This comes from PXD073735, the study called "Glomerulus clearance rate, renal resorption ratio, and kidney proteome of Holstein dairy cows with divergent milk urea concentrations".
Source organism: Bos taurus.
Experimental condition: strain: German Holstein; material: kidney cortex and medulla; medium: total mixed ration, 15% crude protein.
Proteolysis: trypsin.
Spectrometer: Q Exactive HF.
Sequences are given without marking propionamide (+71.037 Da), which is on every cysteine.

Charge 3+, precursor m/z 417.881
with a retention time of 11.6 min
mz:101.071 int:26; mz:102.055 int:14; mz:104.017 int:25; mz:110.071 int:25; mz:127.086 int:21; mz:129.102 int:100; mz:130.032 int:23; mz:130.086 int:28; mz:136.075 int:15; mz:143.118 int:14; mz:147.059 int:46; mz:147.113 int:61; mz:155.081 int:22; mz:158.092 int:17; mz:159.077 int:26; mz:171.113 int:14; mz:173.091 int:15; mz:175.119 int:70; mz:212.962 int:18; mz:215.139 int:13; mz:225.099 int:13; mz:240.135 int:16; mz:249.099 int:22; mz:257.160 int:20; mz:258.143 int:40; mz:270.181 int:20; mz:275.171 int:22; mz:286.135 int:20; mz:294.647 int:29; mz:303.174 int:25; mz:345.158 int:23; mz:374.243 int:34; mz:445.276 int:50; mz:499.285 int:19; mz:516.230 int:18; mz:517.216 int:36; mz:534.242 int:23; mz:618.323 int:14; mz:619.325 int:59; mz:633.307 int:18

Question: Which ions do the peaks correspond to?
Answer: 147.113 = y1, 275.171 = y2, 374.243 = y3, 445.276 = y4, 619.325 = y5, 534.242 = b5, 633.307 = b6, 129.102 = y1-H2O, 130.086 = y1-NH3, 257.160 = y2-H2O, 258.143 = y2-NH3, 249.099 = b2-NH3, 516.230 = b5-H2O, 517.216 = b5-NH3, 101.071 = a1, 127.086 = GP-CO internal, 143.118 = AV-CO internal, 155.081 = GP internal, 171.113 = AV internal, 345.158 = VCA internal, 110.071 = immonium H

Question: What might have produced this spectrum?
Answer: QHGPNVCAVQK
Confidence: almost certain, 99%

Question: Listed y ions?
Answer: y1, y2, y3, y4 and y5.

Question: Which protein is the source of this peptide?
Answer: Transforming growth factor-beta-induced protein ig-h3 (TGFBI, P55906), residues 43 to 53.

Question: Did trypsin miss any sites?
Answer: No, none.

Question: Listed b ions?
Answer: b5 and b6.